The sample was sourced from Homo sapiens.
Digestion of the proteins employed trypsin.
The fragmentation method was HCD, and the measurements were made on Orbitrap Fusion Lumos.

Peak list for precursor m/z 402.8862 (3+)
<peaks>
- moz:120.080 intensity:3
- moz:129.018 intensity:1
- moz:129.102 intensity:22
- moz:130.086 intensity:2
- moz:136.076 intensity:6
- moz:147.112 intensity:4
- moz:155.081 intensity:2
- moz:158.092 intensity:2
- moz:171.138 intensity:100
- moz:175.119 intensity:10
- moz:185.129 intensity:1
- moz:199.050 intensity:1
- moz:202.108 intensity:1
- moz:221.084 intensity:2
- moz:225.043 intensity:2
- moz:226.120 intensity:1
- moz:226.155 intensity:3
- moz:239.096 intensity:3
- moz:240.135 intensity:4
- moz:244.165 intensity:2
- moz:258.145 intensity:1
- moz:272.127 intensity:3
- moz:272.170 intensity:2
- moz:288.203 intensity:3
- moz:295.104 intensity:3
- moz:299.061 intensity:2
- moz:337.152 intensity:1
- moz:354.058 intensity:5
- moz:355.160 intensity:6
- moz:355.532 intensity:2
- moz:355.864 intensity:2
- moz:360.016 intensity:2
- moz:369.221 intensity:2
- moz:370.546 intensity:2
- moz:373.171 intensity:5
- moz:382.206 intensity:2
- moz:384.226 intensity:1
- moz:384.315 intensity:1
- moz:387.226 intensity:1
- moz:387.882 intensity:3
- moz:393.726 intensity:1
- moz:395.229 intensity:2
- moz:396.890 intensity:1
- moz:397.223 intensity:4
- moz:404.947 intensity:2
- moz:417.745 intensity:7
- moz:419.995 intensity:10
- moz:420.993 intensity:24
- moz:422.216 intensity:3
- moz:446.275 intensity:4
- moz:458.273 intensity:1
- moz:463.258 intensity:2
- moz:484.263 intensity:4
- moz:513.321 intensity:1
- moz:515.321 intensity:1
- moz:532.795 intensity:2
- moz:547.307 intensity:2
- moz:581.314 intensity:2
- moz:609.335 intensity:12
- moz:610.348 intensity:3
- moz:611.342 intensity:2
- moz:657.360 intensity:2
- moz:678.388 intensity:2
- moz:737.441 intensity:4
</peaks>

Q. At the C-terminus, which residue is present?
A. R, that is, arginine.

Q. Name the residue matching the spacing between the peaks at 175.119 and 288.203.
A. Difference 113.084, in line with leucine or isoleucine (L/I) (residue mass 113.084).

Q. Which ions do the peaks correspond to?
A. y1 (175.119), y2 (288.203), y4 (446.275), y5 (609.335), y6²⁺ (369.221), y7²⁺ (417.745), b2 (258.145), b3 (373.171), y1-NH3 (158.092), b2-H2O (240.135), b3-H2O (355.160), imm(Y) (136.076)

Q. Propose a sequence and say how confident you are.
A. EKDPKYSALR
How sure: 99%

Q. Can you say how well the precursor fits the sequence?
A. Compared with the calculated m/z (402.8874), the error amounts to -3.0 ppm.

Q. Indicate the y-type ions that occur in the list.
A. y1, y2, y4, y5, y6 and y7.

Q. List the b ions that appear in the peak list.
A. b2 and b3.